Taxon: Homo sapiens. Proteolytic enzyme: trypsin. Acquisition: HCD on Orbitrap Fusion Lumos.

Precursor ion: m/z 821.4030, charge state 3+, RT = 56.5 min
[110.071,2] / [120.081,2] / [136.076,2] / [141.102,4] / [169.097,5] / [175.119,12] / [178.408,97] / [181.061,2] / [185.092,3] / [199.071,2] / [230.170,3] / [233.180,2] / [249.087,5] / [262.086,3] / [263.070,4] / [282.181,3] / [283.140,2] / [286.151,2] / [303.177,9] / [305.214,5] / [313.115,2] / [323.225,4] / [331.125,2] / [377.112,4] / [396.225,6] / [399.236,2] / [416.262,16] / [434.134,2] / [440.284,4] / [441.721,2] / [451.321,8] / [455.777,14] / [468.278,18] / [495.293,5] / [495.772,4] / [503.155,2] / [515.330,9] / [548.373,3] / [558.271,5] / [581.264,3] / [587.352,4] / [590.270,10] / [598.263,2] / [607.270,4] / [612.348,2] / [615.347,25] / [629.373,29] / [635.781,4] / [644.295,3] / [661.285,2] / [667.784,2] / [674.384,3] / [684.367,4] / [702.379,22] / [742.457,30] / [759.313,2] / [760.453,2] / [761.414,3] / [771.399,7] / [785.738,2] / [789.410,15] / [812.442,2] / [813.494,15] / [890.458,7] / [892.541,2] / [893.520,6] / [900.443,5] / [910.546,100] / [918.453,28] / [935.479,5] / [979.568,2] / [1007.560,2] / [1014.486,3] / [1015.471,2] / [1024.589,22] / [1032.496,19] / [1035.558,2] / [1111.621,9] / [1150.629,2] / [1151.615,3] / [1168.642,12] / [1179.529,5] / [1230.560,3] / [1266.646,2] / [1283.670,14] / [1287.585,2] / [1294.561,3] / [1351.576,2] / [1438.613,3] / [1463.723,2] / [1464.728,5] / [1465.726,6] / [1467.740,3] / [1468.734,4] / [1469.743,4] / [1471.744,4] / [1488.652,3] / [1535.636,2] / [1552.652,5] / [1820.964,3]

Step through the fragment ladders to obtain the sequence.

From precursor m/z 821.4030 and charge 3+, the neutral mass comes to 2461.187 Da.

Reading from the C-terminal end, the y series starts at water plus a proton (19.018):
y1 175.119: +156.101 = R
y2 303.177: +128.058 = Q
y3 416.262: +113.085 = L/I
y4 515.330: +99.068 = V
y5 629.373: +114.043 = N
y6 742.457: +113.084 = L/I
y7 813.494: +71.037 = A
y8 910.546: +97.052 = P
y9 1024.589: +114.043 = N
y10 1111.621: +87.032 = S
y11 1168.642: +57.021 = G
y12 1283.670: +115.028 = D
The last y ion falls 1178.52 short of MH+, which corresponds to a stretch that the mass alone does not identify

b ladder (N-terminus first), start = proton (1.007):
b1 468.278: +467.271 = Y with the terminal +304.21
b2 615.347: +147.069 = F
b3 702.379: +87.032 = S
b4 789.410: +87.031 = S
b5 918.453: +129.043 = E
b6 1032.496: +114.043 = N
b7 1179.529: +147.033 = M(+15.99)
b8 1294.561: +115.032 = D
b9 1351.576: +57.015 = G
b10 1438.613: +87.037 = S
b11 1552.652: +114.039 = N

Peptide matched to the spectrum: (+304.21)-YFSSENM(+15.99)DGSNPALNVLQR, computed mass 2461.187 Da. The masses do not tell L from I, so that choice is not read from the ladders.

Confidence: 0.99
Fragment annotation:
F immonium 120.081
Y immonium 136.076
internal-PA-CO 141.102
internal-PA 169.097
y1+ 175.119
internal-NM(+15.99) 262.086
internal-M(+15.99)D 263.070
internal-PAL 282.181
internal-NPA 283.140
y2-NH3+ 286.151
y2+ 303.177
whole tag 305.214
internal-SEN-H2O 313.115
internal-SEN 331.125
internal-NM(+15.99)D 377.112
internal-NPAL 396.225
y3-NH3+ 399.236
y3+ 416.262
internal-NM(+15.99)DG 434.134
a1+ 440.284
y8++ 455.777
b1+ 468.278
internal-PALNV 495.293
y4+ 515.330
a2+ 587.352
y5-NH3+ 612.348
b2+ 615.347
y5+ 629.373
a3+ 674.384
b3-H2O+ 684.367
b3+ 702.379
y6+ 742.457
a4+ 761.414
b4-H2O+ 771.399
b4+ 789.410
y7+ 813.494
a5+ 890.458
y8-NH3+ 893.520
b5-H2O+ 900.443
y8+ 910.546
b5+ 918.453
y9-NH3+ 1007.560
b6-H2O+ 1014.486
b6-NH3+ 1015.471
y9+ 1024.589
b6+ 1032.496
y10+ 1111.621
y11-H2O+ 1150.629
y11-NH3+ 1151.615
y11+ 1168.642
b7+ 1179.529
b8-CH4SO+ 1230.560
y12-NH3+ 1266.646
y12+ 1283.670
b9-CH4SO+ 1287.585
b8+ 1294.561
b9+ 1351.576
b10+ 1438.613
b11-CH4SO+ 1488.652
b11-NH3+ 1535.636
b11+ 1552.652